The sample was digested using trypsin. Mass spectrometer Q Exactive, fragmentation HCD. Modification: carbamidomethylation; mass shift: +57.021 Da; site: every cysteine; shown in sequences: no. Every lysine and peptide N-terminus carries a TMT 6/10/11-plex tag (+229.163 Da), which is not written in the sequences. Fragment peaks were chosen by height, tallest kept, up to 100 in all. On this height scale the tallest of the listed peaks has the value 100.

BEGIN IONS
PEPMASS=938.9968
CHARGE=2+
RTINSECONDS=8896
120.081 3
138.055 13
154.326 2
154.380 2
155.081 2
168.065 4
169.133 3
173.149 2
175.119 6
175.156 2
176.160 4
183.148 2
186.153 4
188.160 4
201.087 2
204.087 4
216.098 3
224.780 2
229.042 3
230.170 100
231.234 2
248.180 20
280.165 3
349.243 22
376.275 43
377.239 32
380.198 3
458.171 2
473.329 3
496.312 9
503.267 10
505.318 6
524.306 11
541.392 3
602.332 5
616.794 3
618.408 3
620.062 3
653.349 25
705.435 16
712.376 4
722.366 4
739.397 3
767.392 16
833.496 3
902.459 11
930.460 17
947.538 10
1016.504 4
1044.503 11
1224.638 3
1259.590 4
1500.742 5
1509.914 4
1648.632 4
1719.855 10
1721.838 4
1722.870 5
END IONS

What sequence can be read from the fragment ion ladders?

Neutral mass 1875.979 Da (precursor m/z 938.9968, 2+).

Start at 19.018 (water plus a proton) and follow the y series from the C-terminus:
y1 376.275: +357.257 = K(+229.16)
y2 505.318: +129.043 = E
y3 618.408: +113.090 = L/I
y4 705.435: +87.027 = S
y5 833.496: +128.061 = Q
y6 947.538: +114.042 = N
y8 1224.638: +277.100 = maybe N + Y; order not shown
y10 1500.742: +276.104 = maybe E + F; order not shown
The gap from the last y ion to the whole peptide (MH+) is 376.24, which corresponds to F with the terminal +229.16

b ladder, starting at 1.007 for a proton, read from the N-terminus:
b1 377.239: +376.232 = F with the terminal +229.16
b2 524.306: +147.067 = F
b3 653.349: +129.043 = E
b4 767.392: +114.043 = N
b5 930.460: +163.068 = Y
b6 1044.503: +114.043 = N
b8 1259.590: +215.087 = maybe N + T, or Q + S; order not shown
Last b ion to MH+ minus water: 599.39 = a gap, left open

The matching peptide is FFENYNQSLEK; 1875.977 Da is its calculated mass. The steps do not tell L from I, so the letters chosen there are not shown by the ladders.

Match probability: 99%
Peaks accounted for:
* 120.081 = imm F
* 216.098 = internal-QS
* 230.170 = whole tag
* 349.243 = a(1)
* 376.275 = y(1)
* 377.239 = b(1)
* 496.312 = a(2)
* 505.318 = y(2)
* 524.306 = b(2)
* 618.408 = y(3)
* 653.349 = b(3)
* 705.435 = y(4)
* 739.397 = a(4)
* 767.392 = b(4)
* 833.496 = y(5)
* 902.459 = a(5)
* 930.460 = b(5)
* 947.538 = y(6)
* 1016.504 = a(6)
* 1044.503 = b(6)
* 1224.638 = y(8)
* 1259.590 = b(8)
* 1500.742 = y(10)